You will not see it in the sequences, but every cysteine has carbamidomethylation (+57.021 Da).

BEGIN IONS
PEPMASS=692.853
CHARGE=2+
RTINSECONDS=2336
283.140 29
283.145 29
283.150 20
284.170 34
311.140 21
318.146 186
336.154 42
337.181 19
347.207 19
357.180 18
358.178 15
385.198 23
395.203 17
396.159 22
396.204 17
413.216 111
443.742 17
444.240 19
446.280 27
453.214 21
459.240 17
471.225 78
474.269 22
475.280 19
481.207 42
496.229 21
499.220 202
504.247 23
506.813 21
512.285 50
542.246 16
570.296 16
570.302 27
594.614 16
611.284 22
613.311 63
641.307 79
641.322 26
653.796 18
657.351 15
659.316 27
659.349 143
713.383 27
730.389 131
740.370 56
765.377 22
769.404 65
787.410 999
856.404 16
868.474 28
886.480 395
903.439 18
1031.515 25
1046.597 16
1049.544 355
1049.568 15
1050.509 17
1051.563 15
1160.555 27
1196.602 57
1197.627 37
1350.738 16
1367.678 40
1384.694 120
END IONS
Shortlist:
  STFYVGAFVEHK, probability 99%
Modifications: none; Elemental formula: C66H93N15O18; Explained intensity: 76%; Bonds covered: 9 of 11; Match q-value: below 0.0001; Precursor neutral mass: 1383.691 Da; Order not shown by the fragments: S1-T2, H11-K12
Fragment ions: 283.15 (FY-CO internal), 284.17 (y(2)), 311.14 (FY internal), 318.15 (b(3)-H2O), 336.15 (b(3)), 357.18 (y(6)-NH3 2+), 385.20 (y(7)-H2O 2+), 395.20 (y(3)-H2O), 413.22 (y(3)), 443.74 (y(8) 2+), 444.24 (y(8) 2+ 13C), 471.23 (a(4)), 481.21 (b(4)-H2O), 499.22 (b(4)), 512.29 (y(4)), 659.35 (y(5)), 730.39 (y(6)), 769.40 (y(7)-H2O), 787.41 (y(7)), 868.47 (y(8)-H2O), 886.48 (y(8)), 1049.54 (y(9)), 1196.60 (y(10)), 1384.69 (prec)

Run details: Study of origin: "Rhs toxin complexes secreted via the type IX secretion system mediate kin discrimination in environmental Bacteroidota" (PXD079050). Organism(s): Chryseobacterium nematophagum. Experimental condition: material: culture supernatant (secreted proteins); time: overnight culture; extract: TCA precipitation. The digest was prepared with trypsin. Analysis was carried out on timsTOF HT.